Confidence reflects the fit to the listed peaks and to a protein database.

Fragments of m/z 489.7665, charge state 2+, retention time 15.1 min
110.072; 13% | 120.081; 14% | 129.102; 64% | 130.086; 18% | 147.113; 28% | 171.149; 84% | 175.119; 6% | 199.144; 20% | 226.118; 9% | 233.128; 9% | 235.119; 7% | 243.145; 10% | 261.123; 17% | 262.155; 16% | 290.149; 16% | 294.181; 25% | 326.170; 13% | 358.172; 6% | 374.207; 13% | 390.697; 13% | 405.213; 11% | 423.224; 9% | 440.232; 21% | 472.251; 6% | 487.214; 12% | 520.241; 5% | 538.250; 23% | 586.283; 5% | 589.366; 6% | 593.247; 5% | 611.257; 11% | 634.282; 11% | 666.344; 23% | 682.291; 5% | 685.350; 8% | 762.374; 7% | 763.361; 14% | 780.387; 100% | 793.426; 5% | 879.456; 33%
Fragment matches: 147.113 = y1 +K; 294.181 = y2 +F; 423.224 = y3 +E; 538.250 = y4 +D; 666.344 = y5 +K; 780.387 = y6 +N; 390.697 = y6++; 879.456 = y7 +V; 440.232 = y7++; 199.144 = b2 +VV; 685.350 = b6; 129.102 = y1-H2O; 130.086 = y1-NH3; 405.213 = y3-H2O; 520.241 = y4-H2O; 762.374 = y6-H2O; 763.361 = y6-NH3; 171.149 = a2; 243.145 = internal-NK; 358.172 = internal-NKD; 487.214 = internal-NKDE; 120.081 = immonium F
ID: VVNKDEFK (0.99)
Modifications: none
Molecular formula: C44H71N11O14
Monoisotopic mass: 977.5182 Da
Precursor error: +0.3 ppm
Intensity explained: 76%
Bonds covered: 7 of 7
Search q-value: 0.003
Protein match: Myosin regulatory light chain 2, atrial isoform (MYL7, Q01449)
Residues: 121-128
Cleavage: one end was not made by the enzyme

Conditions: Species sampled: Homo sapiens. Experimental condition: material: right atrium biopsy; clinical group: mitral valve regurgitation; fraction: 1. The proteins had been digested by trypsin. Setup: Q Exactive, HCD.